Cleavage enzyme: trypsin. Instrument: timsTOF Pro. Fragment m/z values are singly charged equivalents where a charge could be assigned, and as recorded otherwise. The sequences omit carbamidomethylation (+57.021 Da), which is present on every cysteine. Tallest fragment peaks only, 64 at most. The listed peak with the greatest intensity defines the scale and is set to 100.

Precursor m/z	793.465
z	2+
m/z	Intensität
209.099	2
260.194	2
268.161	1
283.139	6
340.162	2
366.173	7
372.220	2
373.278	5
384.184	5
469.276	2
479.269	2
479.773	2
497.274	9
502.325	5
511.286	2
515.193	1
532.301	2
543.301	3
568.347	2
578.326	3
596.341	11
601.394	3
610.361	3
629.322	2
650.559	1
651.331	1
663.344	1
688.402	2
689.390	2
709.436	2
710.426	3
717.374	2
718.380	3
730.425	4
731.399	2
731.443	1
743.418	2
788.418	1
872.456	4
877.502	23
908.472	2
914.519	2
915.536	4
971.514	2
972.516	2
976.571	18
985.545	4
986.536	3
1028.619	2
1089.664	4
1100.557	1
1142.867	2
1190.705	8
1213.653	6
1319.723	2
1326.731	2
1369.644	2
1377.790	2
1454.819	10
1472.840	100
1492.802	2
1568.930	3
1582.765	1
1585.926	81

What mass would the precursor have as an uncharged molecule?
1584.915 Da, from (m/z − 1.00728) × 2.

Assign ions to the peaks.
260.19 is y2 +LK; 373.28 is y3 +L; 502.33 is y4 +E; 601.39 is y5 +V; 730.43 is y6 +E; 877.50 is y7 +F; 976.57 is y8 +V; 1089.66 is y9 +L; 1190.71 is y10 +T; 688.40 is y13 2+ +GGA; 1472.84 is y14 +P; 268.16 is b3 +IPG; 497.27 is b6 +GAT; 610.36 is b7 +L; 709.44 is b8 +V; 985.55 is b10 +FE; 1213.65 is b12 +VE; 1326.73 is b13 +L; 1454.82 is y14-H2O; 479.27 is b6-H2O; 469.28 is a6; 1585.93 is p; 283.14 is PGGA internal

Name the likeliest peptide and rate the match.
IPGGATLVFEVELLK, probability 99%

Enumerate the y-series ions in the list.
y2, y3, y4, y5, y6, y7, y8, y9, y10, y13 and y14.

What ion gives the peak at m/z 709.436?
That's b8 at m/z 709.436, in other words the first 8 residues (IPGGATLV), charge 1+.

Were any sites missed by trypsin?
No site was missed.